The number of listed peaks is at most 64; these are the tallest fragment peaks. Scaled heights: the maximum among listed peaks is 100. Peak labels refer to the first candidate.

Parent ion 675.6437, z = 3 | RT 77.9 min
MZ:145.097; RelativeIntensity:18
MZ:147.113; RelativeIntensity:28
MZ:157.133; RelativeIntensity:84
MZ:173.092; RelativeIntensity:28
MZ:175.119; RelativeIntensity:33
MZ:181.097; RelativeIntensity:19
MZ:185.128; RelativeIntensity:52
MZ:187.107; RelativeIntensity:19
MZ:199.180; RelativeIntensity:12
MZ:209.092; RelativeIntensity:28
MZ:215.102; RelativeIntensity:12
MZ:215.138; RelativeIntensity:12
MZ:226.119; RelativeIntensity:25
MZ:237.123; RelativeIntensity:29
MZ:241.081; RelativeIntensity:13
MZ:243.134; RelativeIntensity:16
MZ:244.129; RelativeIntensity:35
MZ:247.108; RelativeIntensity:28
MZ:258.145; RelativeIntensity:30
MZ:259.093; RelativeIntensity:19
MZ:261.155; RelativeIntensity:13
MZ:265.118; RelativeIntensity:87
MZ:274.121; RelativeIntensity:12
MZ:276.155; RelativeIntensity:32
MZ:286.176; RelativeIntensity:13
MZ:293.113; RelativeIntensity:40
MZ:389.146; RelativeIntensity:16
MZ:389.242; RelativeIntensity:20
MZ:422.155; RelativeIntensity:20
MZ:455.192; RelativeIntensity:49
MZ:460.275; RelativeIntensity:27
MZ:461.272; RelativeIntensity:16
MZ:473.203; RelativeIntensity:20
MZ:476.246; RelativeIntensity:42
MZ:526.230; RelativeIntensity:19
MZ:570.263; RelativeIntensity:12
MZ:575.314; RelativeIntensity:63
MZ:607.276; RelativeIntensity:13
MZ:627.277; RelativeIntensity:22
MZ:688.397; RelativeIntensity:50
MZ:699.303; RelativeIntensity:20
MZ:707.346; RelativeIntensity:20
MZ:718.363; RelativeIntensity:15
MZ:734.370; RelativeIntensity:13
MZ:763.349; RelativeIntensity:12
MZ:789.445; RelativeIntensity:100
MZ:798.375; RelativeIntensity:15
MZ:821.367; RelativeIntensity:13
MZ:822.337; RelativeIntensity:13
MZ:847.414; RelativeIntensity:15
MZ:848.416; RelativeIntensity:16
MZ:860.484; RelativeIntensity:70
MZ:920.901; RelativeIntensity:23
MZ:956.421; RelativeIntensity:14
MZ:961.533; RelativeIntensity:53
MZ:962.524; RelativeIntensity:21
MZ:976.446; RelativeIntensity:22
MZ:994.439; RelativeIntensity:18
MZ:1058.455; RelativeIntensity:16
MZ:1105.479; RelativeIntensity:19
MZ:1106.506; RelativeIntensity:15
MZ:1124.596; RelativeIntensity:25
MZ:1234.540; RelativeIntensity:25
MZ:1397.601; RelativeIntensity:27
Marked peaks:
- a2+, 157.133
- b2+, 185.128
- y2+, 276.155
- y2-H2O+, 258.145
- y1+, 147.113
- y11+, 1397.601
- y4+, 460.275
- y10+, 1234.540
- y15++, 920.901
- y8+, 976.446
- y3+, 389.242
- y11++, 699.303
- internal-YEE, 422.155
- y9+, 1105.479
- y7+ isotope, 848.416
- y7+, 847.414
- y6+, 718.363
- y16++, 956.421
- y12++, 763.349
Ranked matches: {"LAAEDKYEEEEEEALEK": "99%"}
Modified residues: none
Molecular formula: C86H133N19O37
Calculated mass: 2023.9110 Da
Bond coverage: 13 of 16
Neutral mass: 2023.909 Da
Stretches of unproven order: A3-D5

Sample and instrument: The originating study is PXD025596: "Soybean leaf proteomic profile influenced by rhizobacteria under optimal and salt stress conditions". Sample organism: Glycine max. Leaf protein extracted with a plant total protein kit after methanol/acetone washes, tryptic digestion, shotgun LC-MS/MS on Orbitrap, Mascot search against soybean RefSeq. Recorded for this sample: material: leaf; setting: growth chamber, vermiculite; time: 28 days after planting. Digestion protease: trypsin. Instrument = Q Exactive HF.